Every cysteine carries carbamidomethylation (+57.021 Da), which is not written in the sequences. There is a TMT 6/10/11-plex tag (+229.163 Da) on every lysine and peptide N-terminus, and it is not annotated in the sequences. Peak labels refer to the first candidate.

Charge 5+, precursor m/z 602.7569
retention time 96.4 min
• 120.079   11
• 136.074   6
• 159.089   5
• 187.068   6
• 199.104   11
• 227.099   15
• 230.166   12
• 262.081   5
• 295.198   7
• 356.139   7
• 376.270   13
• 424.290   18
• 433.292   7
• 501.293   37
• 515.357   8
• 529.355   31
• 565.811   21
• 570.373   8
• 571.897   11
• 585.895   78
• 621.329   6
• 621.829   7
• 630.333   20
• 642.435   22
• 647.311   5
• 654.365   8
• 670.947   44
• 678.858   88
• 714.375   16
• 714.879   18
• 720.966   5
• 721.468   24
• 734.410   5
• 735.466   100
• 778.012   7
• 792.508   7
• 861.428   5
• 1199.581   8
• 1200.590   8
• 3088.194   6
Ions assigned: {"120.079": "imm(F)", "187.068": "GE internal", "199.104": "PE-CO internal", "227.099": "PE internal", "230.166": "cleaved tag", "295.198": "y3++", "356.139": "PEE internal", "376.270": "y1", "424.290": "b3++", "433.292": "y2", "501.293": "y7++", "529.355": "b5++", "565.811": "y8++", "585.895": "b6++", "621.329": "y9-H2O++", "621.829": "y9-H2O++ 13C", "630.333": "y9++", "642.435": "b7++", "670.947": "b8++", "678.858": "y10++", "714.375": "y11++", "714.879": "y11++ 13C", "735.466": "b9++"}
Candidates:
1) FLKPLLIGELAPEEPSLDRGK (0.99)
Formula: C131[13C]12H236N29[15N]3O37
Calculated mass: 3008.7883 Da
Mass error: -13.3 ppm
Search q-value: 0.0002
Protein's organism: Mus musculus

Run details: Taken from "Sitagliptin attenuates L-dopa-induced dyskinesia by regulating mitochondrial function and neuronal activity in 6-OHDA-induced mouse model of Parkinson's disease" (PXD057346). Sample: Mus musculus. Sample details: run type: fraction series; material: striatum; mixed conditions: vehicle + L-dopa and sitagliptin + L-dopa; fraction: fraction 05. The peptides result from digestion with trypsin. These are HCD spectra acquired on Orbitrap Exploris 240.